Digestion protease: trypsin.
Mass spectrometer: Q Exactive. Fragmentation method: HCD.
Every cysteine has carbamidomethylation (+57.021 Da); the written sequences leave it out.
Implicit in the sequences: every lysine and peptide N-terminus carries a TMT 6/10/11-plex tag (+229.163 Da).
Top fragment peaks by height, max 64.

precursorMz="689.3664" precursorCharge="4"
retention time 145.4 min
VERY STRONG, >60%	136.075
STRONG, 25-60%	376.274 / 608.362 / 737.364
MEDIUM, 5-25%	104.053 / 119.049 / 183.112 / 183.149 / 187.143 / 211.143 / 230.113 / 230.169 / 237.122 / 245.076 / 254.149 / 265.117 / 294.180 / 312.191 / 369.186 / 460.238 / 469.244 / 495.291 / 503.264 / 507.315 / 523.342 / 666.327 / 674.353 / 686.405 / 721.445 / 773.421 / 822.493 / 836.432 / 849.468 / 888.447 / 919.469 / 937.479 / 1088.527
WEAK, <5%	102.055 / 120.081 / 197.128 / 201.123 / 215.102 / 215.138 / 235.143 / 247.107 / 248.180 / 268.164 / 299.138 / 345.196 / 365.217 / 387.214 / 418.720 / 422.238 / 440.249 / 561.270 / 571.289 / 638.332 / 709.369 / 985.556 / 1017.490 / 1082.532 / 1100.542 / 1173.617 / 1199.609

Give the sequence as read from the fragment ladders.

A neutral mass of 2753.436 Da follows from the precursor at m/z 689.3664 with charge 4+.

Stepping through the y ions from the C-terminus, beginning from water plus a proton (19.018):
y1 376.274: +357.256 = K(+229.16)
y2 507.315: +131.041 = M
y3 608.362: +101.047 = T
y4 721.445: +113.083 = L/I
y5 822.493: +101.048 = T
y6 985.556: +163.063 = Y
y8 1173.617: +188.061 = perhaps G + M, or S + T (order unknown)
Interval from the last y ion to the full peptide (MH+): 1580.83 = a gap of unknown composition

b-ion ladder, read starting at the N-terminus, from a single proton (1.007):
b1 345.196: +344.189 = D with the terminal +229.16
b3 503.264: +158.068 = perhaps A + S, or G + T (order unknown)
b4 666.327: +163.063 = Y
b5 737.364: +71.037 = A
b6 836.432: +99.068 = V
b7 937.479: +101.047 = T
b8 1100.542: +163.063 = Y
b9 1199.609: +99.067 = V

From b 1199.609, y 1173.617 and the neutral mass: 382.23 = a gap of unknown composition

Together the steps give D(158.068 Da)YAVTYV(382.23 Da)(188.061 Da)YTLTMK, with each open stretch written as its mass. Mass does not tell L from I, so L stands for either.

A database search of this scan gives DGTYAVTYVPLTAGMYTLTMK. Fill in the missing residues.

GT weighs 158.069, for the gap of 158.068.
PLTA weighs 382.222, for the gap of 382.23.
GM weighs 188.062, for the gap of 188.061.
Total: 2753.443 Da calculated, 2753.436 Da from the precursor.

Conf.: near certain, 99%
What each peak is: 136.08 -> Y immonium, 376.27 -> y1, 737.36 -> b5, 608.36 -> y3, 507.32 -> y2, 666.33 -> b4, 919.47 -> b7-H2O, 183.15 -> int PL-CO, 230.17 -> cleaved tag, 211.14 -> int PL, 836.43 -> b6, 937.48 -> b7, 312.19 -> int PLT, 294.18 -> int PLT-H2O, 503.26 -> b3, 721.45 -> y4, 237.12 -> int TY-CO, 183.11 -> int VT-H2O, 822.49 -> y5, 265.12 -> int TY, 104.05 -> M immonium, 230.11 -> int TAG, 187.14 -> int LT-CO, 1100.54 -> b8, 985.56 -> y6, 215.14 -> int LT, 1199.61 -> b9, 440.25 -> int PLTAG, 638.33 -> a4, 1082.53 -> b8-H2O, 709.37 -> a5, 197.13 -> int VP, 247.11 -> int TY-H2O, 1173.62 -> y8, 571.29 -> int PLTAGM, 201.12 -> int VT, 345.20 -> b1